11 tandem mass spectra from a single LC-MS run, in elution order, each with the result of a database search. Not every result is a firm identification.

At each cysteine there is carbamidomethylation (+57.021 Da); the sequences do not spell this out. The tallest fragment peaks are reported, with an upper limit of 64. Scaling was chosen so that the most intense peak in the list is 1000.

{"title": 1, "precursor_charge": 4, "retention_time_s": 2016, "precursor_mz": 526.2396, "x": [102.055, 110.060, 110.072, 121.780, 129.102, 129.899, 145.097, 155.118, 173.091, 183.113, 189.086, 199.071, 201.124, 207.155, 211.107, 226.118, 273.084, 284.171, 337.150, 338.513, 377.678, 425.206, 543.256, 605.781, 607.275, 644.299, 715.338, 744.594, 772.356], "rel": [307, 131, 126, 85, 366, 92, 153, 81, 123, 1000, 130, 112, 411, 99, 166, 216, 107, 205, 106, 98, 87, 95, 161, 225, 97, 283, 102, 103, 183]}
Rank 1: EVEDKPQASETDGATSGDHK selected as M+1, probability 90%
Labelled peaks: {"102.055": "a1", "110.072": "Imm-H", "129.102": "y1-H2O", "201.124": "a2", "211.107": "b2-H2O", "284.171": "y2", "377.678": "y8-H2O++", "543.256": "y5", "644.299": "y6", "715.338": "y7", "772.356": "y8"}

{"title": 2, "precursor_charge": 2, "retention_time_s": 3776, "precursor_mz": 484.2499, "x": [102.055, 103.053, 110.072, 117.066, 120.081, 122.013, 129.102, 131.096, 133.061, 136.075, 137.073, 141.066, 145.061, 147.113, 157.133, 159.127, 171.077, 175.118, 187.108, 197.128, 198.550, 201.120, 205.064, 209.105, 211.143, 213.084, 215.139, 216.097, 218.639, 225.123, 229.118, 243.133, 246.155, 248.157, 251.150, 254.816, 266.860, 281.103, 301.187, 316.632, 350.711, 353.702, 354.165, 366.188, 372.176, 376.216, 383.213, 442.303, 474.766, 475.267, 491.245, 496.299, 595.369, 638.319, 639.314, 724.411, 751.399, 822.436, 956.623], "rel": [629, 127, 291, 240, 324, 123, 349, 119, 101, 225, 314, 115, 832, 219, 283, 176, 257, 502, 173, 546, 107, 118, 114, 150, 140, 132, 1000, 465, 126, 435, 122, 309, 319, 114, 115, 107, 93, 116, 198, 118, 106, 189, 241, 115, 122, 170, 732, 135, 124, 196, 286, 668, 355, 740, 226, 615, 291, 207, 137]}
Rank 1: SGAIFDQTK selected as M+1, probability 99%
Labelled peaks: {"117.066": "a2", "120.081": "Imm-F", "129.102": "y1-H2O", "145.061": "b2", "147.113": "y1", "216.097": "b3", "248.157": "y2", "376.216": "y3", "491.245": "y4", "638.319": "y5", "751.399": "y6", "822.436": "y7"}

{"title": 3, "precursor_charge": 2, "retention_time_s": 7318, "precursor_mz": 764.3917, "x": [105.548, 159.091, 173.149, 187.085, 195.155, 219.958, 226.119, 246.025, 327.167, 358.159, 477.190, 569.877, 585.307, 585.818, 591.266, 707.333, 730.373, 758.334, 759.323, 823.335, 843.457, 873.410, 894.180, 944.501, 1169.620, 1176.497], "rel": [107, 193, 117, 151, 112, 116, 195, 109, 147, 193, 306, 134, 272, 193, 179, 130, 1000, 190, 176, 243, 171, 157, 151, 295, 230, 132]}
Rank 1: LEDPQTLPEISER selected as M+1, probability 90%
Labelled peaks: {"226.119": "internal PQ", "327.167": "internal PQT", "358.159": "b3", "585.307": "y10++", "707.333": "y12++", "730.373": "y6", "843.457": "y7", "944.501": "y8", "1169.620": "y10"}

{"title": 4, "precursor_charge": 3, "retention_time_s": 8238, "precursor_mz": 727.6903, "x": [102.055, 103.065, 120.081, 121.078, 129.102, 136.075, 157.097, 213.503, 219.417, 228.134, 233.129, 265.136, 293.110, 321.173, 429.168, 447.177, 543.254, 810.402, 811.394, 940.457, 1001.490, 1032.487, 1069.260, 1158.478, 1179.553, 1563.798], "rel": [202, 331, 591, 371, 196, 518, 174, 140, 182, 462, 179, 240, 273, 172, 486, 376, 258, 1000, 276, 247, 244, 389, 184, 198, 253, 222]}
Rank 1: VGSGPYPTELFGEEGDELRK selected as M+1, probability 90%
Labelled peaks: {"102.055": "Imm-E", "120.081": "Imm-F", "129.102": "a2", "136.075": "Imm-Y", "157.097": "b2", "543.254": "b6-H2O", "810.402": "y14++", "940.457": "y16++", "1001.490": "b10", "1032.487": "y9", "1179.553": "y10"}

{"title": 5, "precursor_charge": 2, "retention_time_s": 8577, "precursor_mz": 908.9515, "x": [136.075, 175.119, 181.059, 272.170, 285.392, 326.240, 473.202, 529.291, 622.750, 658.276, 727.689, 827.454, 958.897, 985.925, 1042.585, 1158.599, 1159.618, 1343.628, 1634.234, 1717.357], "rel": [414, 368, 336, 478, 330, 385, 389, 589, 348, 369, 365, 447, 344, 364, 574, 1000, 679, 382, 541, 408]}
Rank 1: APM(ox)IDNPAYQGIWAPR selected as M+1, probability 80%
Labelled peaks: {"136.075": "Imm-Y", "175.119": "y1", "272.170": "y2", "473.202": "internal PM(ox)ID", "529.291": "y4", "658.276": "b6", "827.454": "y7", "1158.599": "y10"}

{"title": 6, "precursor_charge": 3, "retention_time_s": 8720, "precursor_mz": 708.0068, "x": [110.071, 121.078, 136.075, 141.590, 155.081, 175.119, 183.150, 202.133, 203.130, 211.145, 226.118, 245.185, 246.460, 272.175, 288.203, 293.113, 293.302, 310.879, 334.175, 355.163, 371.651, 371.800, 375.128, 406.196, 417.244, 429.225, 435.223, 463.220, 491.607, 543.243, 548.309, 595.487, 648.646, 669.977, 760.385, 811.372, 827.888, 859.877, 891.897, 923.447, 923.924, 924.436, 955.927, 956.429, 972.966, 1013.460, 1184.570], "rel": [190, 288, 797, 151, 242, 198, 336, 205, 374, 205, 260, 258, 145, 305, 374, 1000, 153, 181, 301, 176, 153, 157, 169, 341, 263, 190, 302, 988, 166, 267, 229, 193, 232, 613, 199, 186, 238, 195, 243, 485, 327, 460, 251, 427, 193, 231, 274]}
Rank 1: LPGAEGFM(ox)EHLYLDDEIR selected as M+1, probability 90%
Labelled peaks: {"110.071": "Imm-H", "136.075": "Imm-Y", "175.119": "y1", "183.150": "a2", "211.145": "b2", "226.118": "internal PGA", "288.203": "y2", "355.163": "internal PGAE", "417.244": "y3", "543.243": "b10++", "669.977": "y17+++", "760.385": "y6", "891.897": "y14++", "923.447": "y7", "955.927": "y16++", "956.429": "y16++ iso1"}

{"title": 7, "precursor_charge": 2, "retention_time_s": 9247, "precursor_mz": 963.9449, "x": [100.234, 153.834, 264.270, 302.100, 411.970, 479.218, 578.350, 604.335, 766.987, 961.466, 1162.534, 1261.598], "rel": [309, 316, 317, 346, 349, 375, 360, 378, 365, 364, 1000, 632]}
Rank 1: DGESYLVEWNESEGAIK selected as M+1, probability 90%
Labelled peaks: {"302.100": "b3", "604.335": "y6", "1162.534": "y10", "1261.598": "y11"}

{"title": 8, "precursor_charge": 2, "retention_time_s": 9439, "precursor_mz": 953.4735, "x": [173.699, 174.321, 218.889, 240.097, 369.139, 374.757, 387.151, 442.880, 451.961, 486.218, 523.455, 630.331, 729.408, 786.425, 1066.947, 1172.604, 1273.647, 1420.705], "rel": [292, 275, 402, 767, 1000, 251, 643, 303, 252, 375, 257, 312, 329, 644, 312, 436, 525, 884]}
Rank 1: EQEVFTSADLGVRPGGPF, probability 90%
Labelled peaks: {"240.097": "b2-H2O", "369.139": "b3-H2O", "387.151": "b3", "486.218": "b4", "630.331": "y6", "729.408": "y7", "786.425": "y8", "1172.604": "y12", "1273.647": "y13", "1420.705": "y14"}

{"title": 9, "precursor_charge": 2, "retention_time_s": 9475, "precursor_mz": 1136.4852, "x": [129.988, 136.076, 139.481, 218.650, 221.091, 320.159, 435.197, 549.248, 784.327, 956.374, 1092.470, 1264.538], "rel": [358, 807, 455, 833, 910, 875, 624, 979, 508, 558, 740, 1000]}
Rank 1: YGVYDFDFTAEDGEINCQK selected as M+1, probability 90%
Labelled peaks: {"136.076": "Imm-Y", "221.091": "b2", "320.159": "b3", "435.197": "y3", "549.248": "y4", "1092.470": "y9", "1264.538": "y11"}

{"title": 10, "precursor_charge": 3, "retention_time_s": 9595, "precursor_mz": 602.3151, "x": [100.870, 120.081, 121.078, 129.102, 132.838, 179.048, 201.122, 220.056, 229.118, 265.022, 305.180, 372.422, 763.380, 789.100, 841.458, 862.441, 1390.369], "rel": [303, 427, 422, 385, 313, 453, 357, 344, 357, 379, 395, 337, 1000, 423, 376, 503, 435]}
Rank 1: VTDEGVEVLVTEVEGTK selected as M+1, probability 90%
Labelled peaks: {"129.102": "y1-H2O", "201.122": "b2", "305.180": "y3", "763.380": "y7", "862.441": "y8"}

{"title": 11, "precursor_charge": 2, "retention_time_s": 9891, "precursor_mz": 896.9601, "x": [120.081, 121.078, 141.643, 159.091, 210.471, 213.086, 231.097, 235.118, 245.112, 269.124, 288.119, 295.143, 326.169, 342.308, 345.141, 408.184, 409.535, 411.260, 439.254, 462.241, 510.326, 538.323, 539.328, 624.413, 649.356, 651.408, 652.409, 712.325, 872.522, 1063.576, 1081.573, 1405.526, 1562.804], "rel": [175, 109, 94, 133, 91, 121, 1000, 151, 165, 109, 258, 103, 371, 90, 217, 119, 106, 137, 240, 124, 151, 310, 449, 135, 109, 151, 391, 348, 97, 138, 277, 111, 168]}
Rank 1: HPNIPYIVFPGNVGGPD, probability 90%
Labelled peaks: {"120.081": "Imm-F", "213.086": "y2-H2O", "231.097": "y2", "235.118": "b2", "269.124": "internal PGN", "288.119": "y3", "345.141": "y4", "462.241": "b4", "712.325": "y8", "1063.576": "b9-H2O", "1081.573": "b9", "1562.804": "b15"}

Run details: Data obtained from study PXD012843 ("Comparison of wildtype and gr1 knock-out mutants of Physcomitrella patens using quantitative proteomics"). The sample material stems from Physcomitrium patens. The study asks how loss of the plastid/mitochondrial glutathione reductase GR1 affects the moss proteome and redox balance. Wild-type background (redox sensor line) and gr1 knockout protonema were metabolically labelled with 15N and mixed, under low light or after 1 h of high light, with one label swap per light condition. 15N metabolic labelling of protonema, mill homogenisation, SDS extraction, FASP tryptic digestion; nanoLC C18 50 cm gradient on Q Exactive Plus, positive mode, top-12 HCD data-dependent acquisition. Conditions of this sample: material: protonema; treatment: high light; time: 1 h; mixed genotypes: wild type background (plastid roGFP2 sensor line) and gr1 knockout. enzyme=trypsin. Spectra were acquired by HCD fragmentation.